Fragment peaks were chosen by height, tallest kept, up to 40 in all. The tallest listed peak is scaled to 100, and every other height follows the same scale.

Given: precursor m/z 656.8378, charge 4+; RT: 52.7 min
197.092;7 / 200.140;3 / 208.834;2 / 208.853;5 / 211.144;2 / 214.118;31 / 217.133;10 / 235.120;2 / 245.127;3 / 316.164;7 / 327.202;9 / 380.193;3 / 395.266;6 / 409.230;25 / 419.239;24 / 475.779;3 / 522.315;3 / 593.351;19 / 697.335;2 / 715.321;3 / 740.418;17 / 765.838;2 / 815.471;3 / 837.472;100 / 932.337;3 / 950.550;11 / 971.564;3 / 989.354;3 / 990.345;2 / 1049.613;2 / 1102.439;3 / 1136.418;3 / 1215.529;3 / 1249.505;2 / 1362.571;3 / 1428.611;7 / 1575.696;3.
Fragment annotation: 197.092 b2-17, 211.144 LP internal, 214.118 b2, 217.133 PF-28 internal, 235.120 PH internal, 245.127 PF internal, 316.164 PFA internal, 327.202 b3, 409.230 y3, 419.239 y7^2, 475.779 y8^2, 522.315 y4, 593.351 y5, 740.418 y6, 837.472 y7, 950.550 y8, 1049.613 y9, 1575.696 b14
Top candidate: VNLIGEHTDYNDGFVLPFALPHR
Match confidence: 0.90
Next best: n/a
Modifications: none
Molecular formula: C121H178N32O34
Backbone bonds with an ion: 9 of 22
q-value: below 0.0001
Source protein: Galactokinase (RAM_12285, A0A9R0NUN5)
Protein positions: 29-51
Species: Amycolatopsis mediterranei
Neutral mass: 2623.322 Da
Residues whose order the peaks leave open: V1-N2, I4-F14, P21-R23

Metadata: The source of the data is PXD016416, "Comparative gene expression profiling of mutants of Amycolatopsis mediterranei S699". Source species: Amycolatopsis mediterranei S699. The sample: material: cells. Digestion protease: trypsin. These spectra were measured on Q Exactive.